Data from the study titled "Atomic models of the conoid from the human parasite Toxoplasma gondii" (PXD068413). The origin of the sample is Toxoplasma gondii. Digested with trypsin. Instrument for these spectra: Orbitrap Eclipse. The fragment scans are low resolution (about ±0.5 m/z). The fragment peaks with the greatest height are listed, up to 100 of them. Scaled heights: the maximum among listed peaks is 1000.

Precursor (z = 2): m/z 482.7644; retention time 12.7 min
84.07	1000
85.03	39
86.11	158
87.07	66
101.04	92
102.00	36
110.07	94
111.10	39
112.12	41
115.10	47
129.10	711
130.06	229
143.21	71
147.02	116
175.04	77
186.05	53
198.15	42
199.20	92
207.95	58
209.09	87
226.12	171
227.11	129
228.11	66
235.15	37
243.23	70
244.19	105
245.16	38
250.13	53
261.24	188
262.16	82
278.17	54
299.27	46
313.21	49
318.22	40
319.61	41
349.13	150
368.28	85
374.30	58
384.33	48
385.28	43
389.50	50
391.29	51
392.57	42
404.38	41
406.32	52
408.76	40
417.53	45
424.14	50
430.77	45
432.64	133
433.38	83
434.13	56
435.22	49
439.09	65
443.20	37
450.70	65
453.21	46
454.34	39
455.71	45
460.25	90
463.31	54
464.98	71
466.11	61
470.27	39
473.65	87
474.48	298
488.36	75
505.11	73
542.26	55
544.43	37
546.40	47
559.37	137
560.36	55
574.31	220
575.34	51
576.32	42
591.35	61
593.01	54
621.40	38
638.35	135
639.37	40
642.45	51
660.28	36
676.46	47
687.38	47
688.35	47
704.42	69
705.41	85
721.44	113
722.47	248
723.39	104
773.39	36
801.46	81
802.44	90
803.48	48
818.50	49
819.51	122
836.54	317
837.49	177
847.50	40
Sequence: KNYANLNK
Confidence: firm
Modified residues: none
Calculated monoisotopic mass: 963.5138 Da
Precursor error: +0.5 ppm
Cleavages seen: 7 of 7
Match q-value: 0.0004
From protein: PH domain-containing protein (TGME49_202120, S8GEJ5)
Position in protein: 1061-1068
Stretches of unproven order: none
Matched peaks:
  86.11 L/I immonium
  129.10 y1-H2O
  226.12 b2-NH3
  244.19 y2-NH3
  261.24 y2
  374.30 y3
  406.32 b3
  460.25 b4-NH3
  473.65 precursor-H2O^2
  488.36 y4
  559.37 y5
  560.36 y5+i
  574.31 b5-NH3
  575.34 b5-NH3+i
  591.35 b5
  687.38 b6-NH3
  704.42 b6
  705.41 y6-NH3
  722.47 y6
  723.39 y6+i
  801.46 b7-NH3
  818.50 b7
  819.51 y7-NH3
  836.54 y7
  837.49 y7+i